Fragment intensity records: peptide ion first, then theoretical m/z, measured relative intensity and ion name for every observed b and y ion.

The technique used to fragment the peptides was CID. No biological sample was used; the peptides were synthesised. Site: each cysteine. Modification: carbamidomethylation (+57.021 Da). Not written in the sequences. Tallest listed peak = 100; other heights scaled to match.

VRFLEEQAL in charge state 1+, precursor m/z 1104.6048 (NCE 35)
331.198	1	y3
403.245	5	b3
460.240	1	y4
516.329	11	b4
589.283	1	y5
645.372	77	b5
702.367	1	y6
774.414	100	b6
849.435	2	y7
902.473	30	b7
973.510	32	b8
1005.536	5	y8

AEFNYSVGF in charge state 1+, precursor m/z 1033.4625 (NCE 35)
348.155	8	b3
409.208	3	y4
572.271	5	y5
625.262	65	b5
686.314	8	y6
712.294	15	b6
811.362	100	b7
833.383	27	y7
868.384	92	b8

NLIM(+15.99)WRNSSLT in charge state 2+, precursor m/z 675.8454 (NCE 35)
228.134	6	b2
233.150	5	y2
320.182	2	y3
341.218	20	b3
407.214	2	y4
432.222	1	y7²⁺
472.742	1	b7²⁺
488.254	11	b4
505.740	2	y8²⁺
516.258	6	b8²⁺
521.257	4	y5
559.774	43	b9²⁺
562.282	24	y9²⁺
616.316	100	b10²⁺
618.824	7	y10²⁺
830.434	10	b6
863.437	23	y7
944.477	7	b7
1010.472	48	y8
1031.509	14	b8
1118.541	24	b9
1123.556	26	y9
1231.625	2	b10
1236.641	1	y10

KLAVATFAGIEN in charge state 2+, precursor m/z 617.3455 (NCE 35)
242.186	3	b2
262.103	21	y2
313.223	5	b3
366.226	1	b7²⁺
375.187	4	y3
412.292	30	b4
430.255	2	b9²⁺
432.209	12	y4
483.329	25	b5
486.797	11	b10²⁺
503.246	23	y5
551.319	42	b11²⁺
584.377	28	b6
650.314	22	y6
731.445	26	b7
751.362	21	y7
802.482	36	b8
822.399	30	y8
859.504	19	b9
921.468	9	y9
972.588	100	b10
992.505	5	y10
1101.630	56	b11
1105.589	1	y11

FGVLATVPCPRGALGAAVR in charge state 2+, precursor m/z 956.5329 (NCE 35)
274.187	3	y2
304.166	31	b3
345.224	4	y3
416.262	8	y4
417.250	12	b4
473.283	15	y5
484.293	26	y10²⁺
488.287	17	b5
564.309	8	y11²⁺
586.367	20	y6
589.334	18	b6
612.835	64	y12²⁺
628.334	14	b12²⁺
657.404	24	y7
662.369	56	y13²⁺
663.853	10	b13²⁺
688.403	10	b7
714.426	97	y8
720.395	7	b14²⁺
748.412	29	y15²⁺
784.424	11	b16²⁺
785.456	9	b8
804.954	37	y16²⁺
854.488	34	y17²⁺
869.477	17	b18²⁺
870.527	24	y9
882.999	31	y18²⁺
945.486	12	b9
967.580	19	y10
1042.539	1	b10
1127.610	9	y11
1198.640	45	b11
1224.663	84	y12
1255.662	5	b12
1323.731	9	y13
1326.699	16	b13
1424.779	13	y14
1439.783	18	b14
1495.816	12	y15
1496.804	9	b15
1567.841	16	b16
1608.900	4	y16
1638.878	16	b17
1707.969	1	y17
1737.947	100	b18
1764.990	1	y18

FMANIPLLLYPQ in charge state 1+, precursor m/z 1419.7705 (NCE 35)
407.193	1	y3
464.196	1	b4
520.277	1	y4
577.280	1	b5
633.361	1	y5
674.333	1	b6
746.445	1	y6
787.417	3	b7
843.497	11	y7
900.501	10	b8
956.582	1	y8
1013.585	23	b9
1070.625	1	y9
1141.662	3	y10
1176.649	100	b10
1272.702	1	y11
1273.701	20	b11

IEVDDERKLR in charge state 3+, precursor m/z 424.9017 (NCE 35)
175.119	1	y1
243.134	12	b2
286.703	1	y4²⁺
288.203	1	y2
342.202	3	b3
351.224	25	y5²⁺
408.738	4	y6²⁺
416.298	1	y3
429.204	1	b7²⁺
457.229	1	b4
466.251	5	y7²⁺
493.251	1	b8²⁺
515.786	100	y8²⁺
549.793	1	b9²⁺
572.256	8	b5
572.399	8	y4
580.307	24	y9²⁺
701.299	1	b6
701.442	1	y5
857.400	1	b7
985.495	1	b8

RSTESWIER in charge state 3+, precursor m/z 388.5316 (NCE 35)
152.584	1	y2²⁺
173.098	6	b3²⁺
175.119	27	y1
209.126	20	y3²⁺
237.619	1	b4²⁺
244.140	11	b2
281.135	11	b5²⁺
302.166	38	y4²⁺
304.162	54	y2
345.682	36	y5²⁺
374.175	99	b6²⁺
410.203	1	y6²⁺
417.246	100	y3
430.717	41	b7²⁺
474.231	29	b4
495.238	8	b8²⁺
504.243	18	y8²⁺
561.263	33	b5
603.325	21	y4
690.357	4	y5
747.342	17	b6
860.426	1	b7

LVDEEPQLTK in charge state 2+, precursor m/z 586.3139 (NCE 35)
213.160	23	b2
248.160	6	y2
293.682	1	y5²⁺
328.187	10	b3
358.203	1	y6²⁺
361.245	8	y3
422.724	3	y7²⁺
457.229	8	b4
480.238	6	y8²⁺
489.303	2	y4
529.772	6	y9²⁺
586.272	1	b5
586.356	1	y5
683.325	1	b6
715.398	21	y6
811.383	3	b7
844.441	18	y7
924.467	9	b8
959.468	100	y8
1025.515	6	b9
1058.536	4	y9